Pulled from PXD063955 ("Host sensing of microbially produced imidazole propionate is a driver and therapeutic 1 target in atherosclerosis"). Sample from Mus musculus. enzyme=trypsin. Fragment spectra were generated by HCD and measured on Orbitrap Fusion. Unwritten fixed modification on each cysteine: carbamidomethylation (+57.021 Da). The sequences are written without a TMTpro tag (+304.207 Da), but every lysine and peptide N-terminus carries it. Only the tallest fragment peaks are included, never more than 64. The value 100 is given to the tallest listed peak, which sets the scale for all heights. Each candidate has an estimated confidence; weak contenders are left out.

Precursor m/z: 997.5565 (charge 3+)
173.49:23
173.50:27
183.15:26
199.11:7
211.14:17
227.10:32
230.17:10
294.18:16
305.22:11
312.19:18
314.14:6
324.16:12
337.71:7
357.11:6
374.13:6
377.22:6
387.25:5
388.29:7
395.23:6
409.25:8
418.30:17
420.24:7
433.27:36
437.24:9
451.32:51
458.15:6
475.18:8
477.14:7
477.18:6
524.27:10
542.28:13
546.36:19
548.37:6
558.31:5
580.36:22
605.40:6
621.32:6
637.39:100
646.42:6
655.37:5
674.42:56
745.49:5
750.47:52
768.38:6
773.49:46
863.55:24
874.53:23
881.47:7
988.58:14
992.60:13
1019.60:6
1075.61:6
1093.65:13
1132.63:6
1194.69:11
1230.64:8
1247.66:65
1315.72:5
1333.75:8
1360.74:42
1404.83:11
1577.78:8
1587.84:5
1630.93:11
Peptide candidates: {"QLQVTNSGDIPEPITTEILGEK": "99%"}
PTMs: only the fixed ones
Calculated mass: 2989.6469 Da
Bond coverage: 19 of 21
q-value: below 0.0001
Taxon: Mus musculus
Residues whose order the peaks leave open: P11-E12, P13-I14
What each peak is: internal IP-CO (183.15); internal PE-CO (199.11); internal IP (211.14); internal PE (227.10); internal PIT-H2O (294.18); tag ion (305.22); internal PIT (312.19); internal PEP (324.16); internal NSGD (374.13); b1+ (433.27); internal IPEP (437.24); y1+ (451.32); internal PITTE (542.28); b2+ (546.36); y2+ (580.36); y3+ (637.39); a3+ (646.42); internal PITTEI (655.37); b3+ (674.42); a4+ (745.49); y4+ (750.47); b4+ (773.49); y5+ (863.55); b5+ (874.53); b6+ (988.58); y6+ (992.60); b7+ (1075.61); y7+ (1093.65); b8+ (1132.63); y8+ (1194.69); b9-NH3+ (1230.64); b9+ (1247.66); b10+ (1360.74); y10+ (1404.83); y12+ (1630.93)